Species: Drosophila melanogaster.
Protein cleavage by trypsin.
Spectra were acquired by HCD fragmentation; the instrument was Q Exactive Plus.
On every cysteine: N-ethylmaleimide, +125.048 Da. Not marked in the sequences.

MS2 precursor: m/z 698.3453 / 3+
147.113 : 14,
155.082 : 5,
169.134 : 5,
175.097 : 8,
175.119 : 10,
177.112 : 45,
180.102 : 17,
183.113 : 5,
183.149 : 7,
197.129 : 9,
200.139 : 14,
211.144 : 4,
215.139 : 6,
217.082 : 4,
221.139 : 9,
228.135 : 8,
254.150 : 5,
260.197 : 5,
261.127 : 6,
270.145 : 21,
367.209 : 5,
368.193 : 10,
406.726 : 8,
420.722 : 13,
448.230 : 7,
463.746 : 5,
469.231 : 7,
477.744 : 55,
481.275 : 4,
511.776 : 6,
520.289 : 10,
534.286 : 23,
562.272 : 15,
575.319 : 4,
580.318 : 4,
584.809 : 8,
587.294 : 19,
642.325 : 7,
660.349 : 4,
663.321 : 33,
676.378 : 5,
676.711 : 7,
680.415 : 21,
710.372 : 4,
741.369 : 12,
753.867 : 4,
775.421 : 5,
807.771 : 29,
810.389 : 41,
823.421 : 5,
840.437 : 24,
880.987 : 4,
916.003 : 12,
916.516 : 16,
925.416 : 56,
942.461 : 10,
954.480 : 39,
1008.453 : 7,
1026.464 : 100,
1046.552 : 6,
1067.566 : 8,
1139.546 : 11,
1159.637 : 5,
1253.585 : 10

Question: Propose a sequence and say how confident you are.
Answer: {"KTHGYPGVNITDFTNSWR": "very high, 99%"}

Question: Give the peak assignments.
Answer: 1026.464 -> y8; 925.416 -> y7; 477.744 -> b9^2+; 810.389 -> y6; 954.480 -> b9; 663.321 -> y5; 840.437 -> b8; 534.286 -> b10^2+; 587.294 -> b5; 562.272 -> y4; 200.139 -> int NI-28; 420.722 -> b8^2+; 741.369 -> b7; 1139.546 -> y9; 368.193 -> int PGVN; 1253.585 -> y10; 175.119 -> y1; 197.129 -> int IT-18; 1067.566 -> b10; 584.809 -> b11^2+; 228.135 -> int NI; 642.325 -> b12^2+; 1008.453 -> y8-18; 448.230 -> y3; 469.231 -> b9-17^2+; 215.139 -> int IT; 254.150 -> int PGV; 155.082 -> int PG; 367.209 -> b3; 481.275 -> int PGVNI; 753.867 -> y13^2+; 217.082 -> int TD

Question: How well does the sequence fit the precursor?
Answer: Theoretical m/z = 698.3448, thus error = +0.7 ppm.